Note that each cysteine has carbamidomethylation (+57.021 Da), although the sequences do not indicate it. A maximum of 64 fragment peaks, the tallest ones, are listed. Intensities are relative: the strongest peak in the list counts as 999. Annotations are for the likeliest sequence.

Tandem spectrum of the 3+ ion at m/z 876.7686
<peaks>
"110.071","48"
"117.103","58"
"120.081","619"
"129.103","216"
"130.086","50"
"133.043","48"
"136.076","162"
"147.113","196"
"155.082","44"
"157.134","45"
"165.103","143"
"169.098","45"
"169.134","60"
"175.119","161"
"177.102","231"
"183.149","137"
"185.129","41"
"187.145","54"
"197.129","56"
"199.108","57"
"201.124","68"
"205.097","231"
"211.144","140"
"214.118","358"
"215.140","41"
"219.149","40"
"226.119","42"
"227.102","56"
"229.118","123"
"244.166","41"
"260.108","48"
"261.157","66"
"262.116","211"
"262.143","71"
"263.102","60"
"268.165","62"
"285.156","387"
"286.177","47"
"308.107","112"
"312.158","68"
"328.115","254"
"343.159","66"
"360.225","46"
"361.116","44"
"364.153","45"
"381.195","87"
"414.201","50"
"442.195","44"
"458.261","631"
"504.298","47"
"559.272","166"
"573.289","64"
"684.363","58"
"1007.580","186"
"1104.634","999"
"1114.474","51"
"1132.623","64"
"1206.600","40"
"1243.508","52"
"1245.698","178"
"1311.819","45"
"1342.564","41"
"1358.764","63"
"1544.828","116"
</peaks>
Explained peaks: y1 +R at 175.119, y5 at 684.363, y8 +PLI at 1007.580, y8(2+) at 504.298, y9 +P at 1104.634, y13 at 1544.828, b2 +FC at 308.107, internal PDD at 328.115, internal IND at 343.159, internal NDLA at 414.201, immonium H at 110.071, immonium F at 120.081, immonium C(cam) at 133.043, immonium Y at 136.076
Possible sequences:
- FCSYINDLAPDDIPPLIHQMLR (good, 90%)
Modified residues: only the fixed ones
Formula: C118H182N30O34S2
Monoisotopic mass: 2627.2876 Da
Precursor mass error: -1.4 ppm
Bonds covered: 6 of 21
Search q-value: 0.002
Stretches of unproven order: F1-C2, S3-A9, P10-I13, P15-I17, H18-L21

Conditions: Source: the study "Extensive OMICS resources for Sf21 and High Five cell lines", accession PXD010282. The study's record names Spodoptera frugiperda and Trichoplusia ni. Sample conditions: strain: Sf21; material: cells; extract: tryptic peptides, high pH reversed-phase prefractionated; method: MaxQuant Andromeda peak list, HCD FTMS. Proteins were cut into peptides with trypsin. Fragment peaks have been charge-reduced to 1+ wherever their charge could be determined.